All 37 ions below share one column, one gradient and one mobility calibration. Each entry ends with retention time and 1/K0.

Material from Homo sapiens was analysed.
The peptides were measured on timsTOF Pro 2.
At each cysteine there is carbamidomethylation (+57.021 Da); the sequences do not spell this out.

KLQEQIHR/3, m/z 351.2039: 30.4 min, 1/K0 0.692
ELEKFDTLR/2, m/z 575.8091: 68.8 min, 1/K0 0.922
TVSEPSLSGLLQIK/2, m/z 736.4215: 82.7 min, 1/K0 1.038
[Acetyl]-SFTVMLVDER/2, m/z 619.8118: 75.9 min, 1/K0 0.937
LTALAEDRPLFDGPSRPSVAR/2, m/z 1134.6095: 59.7 min, 1/K0 1.303
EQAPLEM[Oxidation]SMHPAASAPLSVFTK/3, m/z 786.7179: 73.3 min, 1/K0 0.961
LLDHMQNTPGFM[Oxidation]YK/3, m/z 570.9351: 56.9 min, 1/K0 0.804
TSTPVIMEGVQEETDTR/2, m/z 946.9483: 61.6 min, 1/K0 1.166
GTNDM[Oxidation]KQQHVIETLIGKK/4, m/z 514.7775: 44.7 min, 1/K0 0.795
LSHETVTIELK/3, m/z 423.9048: 48.1 min, 1/K0 0.800
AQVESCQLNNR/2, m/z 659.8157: 30.8 min, 1/K0 0.964
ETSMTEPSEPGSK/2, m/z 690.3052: 31.9 min, 1/K0 0.969
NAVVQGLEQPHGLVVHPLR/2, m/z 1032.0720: 61.2 min, 1/K0 1.306
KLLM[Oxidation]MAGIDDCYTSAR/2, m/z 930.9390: 59.8 min, 1/K0 1.155
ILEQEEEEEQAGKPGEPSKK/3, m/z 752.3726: 32.2 min, 1/K0 0.958
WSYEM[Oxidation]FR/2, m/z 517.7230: 57.5 min, 1/K0 0.868
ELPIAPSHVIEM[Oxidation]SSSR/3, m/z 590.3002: 57.7 min, 1/K0 0.876
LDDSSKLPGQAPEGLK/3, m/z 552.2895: 47.9 min, 1/K0 0.916
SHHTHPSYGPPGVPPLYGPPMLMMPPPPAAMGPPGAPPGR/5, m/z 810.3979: 86.5 min, 1/K0 0.925
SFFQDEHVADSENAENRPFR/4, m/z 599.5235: 55.6 min, 1/K0 0.927
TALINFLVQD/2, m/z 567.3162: 95.1 min, 1/K0 0.924
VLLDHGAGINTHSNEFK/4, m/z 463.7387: 46.8 min, 1/K0 0.849
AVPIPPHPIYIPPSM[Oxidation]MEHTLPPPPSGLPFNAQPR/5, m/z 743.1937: 86.1 min, 1/K0 1.083
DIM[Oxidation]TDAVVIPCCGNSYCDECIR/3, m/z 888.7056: 72.7 min, 1/K0 0.994
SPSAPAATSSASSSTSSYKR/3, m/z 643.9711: 27.2 min, 1/K0 0.905
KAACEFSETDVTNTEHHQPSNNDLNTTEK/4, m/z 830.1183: 40.9 min, 1/K0 1.020
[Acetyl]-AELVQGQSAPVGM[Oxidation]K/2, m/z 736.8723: 60.1 min, 1/K0 1.088
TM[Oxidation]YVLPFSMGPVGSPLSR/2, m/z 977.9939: 91.5 min, 1/K0 1.132
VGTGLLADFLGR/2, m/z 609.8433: 88.5 min, 1/K0 0.934
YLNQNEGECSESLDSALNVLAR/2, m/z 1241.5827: 82.2 min, 1/K0 1.313
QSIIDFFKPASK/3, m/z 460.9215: 74.6 min, 1/K0 0.817
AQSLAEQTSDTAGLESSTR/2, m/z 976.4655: 48.5 min, 1/K0 1.156
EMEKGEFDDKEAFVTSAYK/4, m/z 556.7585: 55.8 min, 1/K0 0.923
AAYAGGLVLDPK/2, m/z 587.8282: 59.0 min, 1/K0 0.985
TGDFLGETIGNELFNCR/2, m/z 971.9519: 89.8 min, 1/K0 1.168
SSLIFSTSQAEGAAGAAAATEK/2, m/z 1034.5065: 65.7 min, 1/K0 1.225
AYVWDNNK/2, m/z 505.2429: 42.3 min, 1/K0 0.871